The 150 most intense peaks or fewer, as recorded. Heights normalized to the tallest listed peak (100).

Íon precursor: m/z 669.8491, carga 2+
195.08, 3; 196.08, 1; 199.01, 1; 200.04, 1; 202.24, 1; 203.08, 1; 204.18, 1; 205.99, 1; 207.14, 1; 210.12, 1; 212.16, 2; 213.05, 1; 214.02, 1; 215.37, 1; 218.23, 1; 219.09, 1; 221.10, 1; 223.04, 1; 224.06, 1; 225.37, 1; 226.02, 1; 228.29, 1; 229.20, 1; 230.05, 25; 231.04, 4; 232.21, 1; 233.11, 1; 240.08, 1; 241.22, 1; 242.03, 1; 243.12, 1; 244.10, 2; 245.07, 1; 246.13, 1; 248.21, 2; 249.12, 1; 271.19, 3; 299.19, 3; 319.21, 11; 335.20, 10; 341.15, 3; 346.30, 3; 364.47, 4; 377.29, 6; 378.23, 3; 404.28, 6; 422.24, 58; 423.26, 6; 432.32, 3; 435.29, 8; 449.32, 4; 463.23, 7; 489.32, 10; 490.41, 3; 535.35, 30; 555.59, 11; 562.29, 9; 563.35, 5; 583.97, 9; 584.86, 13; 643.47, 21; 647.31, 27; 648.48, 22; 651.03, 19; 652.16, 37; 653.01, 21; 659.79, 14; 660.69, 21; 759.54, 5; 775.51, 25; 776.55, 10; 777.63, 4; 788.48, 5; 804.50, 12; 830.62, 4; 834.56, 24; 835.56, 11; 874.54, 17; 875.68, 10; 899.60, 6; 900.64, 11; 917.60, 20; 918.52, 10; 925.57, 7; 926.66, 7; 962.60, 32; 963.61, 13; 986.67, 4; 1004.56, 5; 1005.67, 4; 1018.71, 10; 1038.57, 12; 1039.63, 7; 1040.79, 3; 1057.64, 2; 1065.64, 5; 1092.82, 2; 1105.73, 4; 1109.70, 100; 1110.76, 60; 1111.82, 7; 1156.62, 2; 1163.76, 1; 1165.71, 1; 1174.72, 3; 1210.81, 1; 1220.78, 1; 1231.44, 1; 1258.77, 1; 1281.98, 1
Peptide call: TQFQE(cam)IISSTK
Conf.: 0.65
Explained peaks:
248.21	y2 +TK
335.20	y3 +S
422.24	y4 +S
535.35	y5 +I
648.48	y6 +I
834.56	y7 +E(cam)
962.60	y8 +Q
1109.70	y9 +F
555.59	y9(2+)
230.05	b2 +TQ
377.29	b3 +F
804.50	b6 +QE(cam)I
917.60	b7 +I
1004.56	b8 +S
404.28	y4-H2O
212.16	b2-H2O
899.60	b7-H2O
986.67	b8-H2O
1174.72	b10-H2O
423.26	y4 iso1
835.56	y7 iso1
918.52	b7 iso1
963.61	y8 iso1
1005.67	b8 iso1
1110.76	y9 iso1

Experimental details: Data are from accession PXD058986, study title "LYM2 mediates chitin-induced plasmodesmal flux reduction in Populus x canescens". Species sampled: Populus tremula x Populus alba. Recorded for this sample: strain: INRA 717-1B4; material: leaf; extract: chitin bead affinity pull-down, SDS-PAGE gel slice in-gel tryptic digest. Proteins were subjected to digestion with trypsin. Recorded on LTQ Orbitrap Velos. Expect fragment mass errors of up to 0.5 m/z.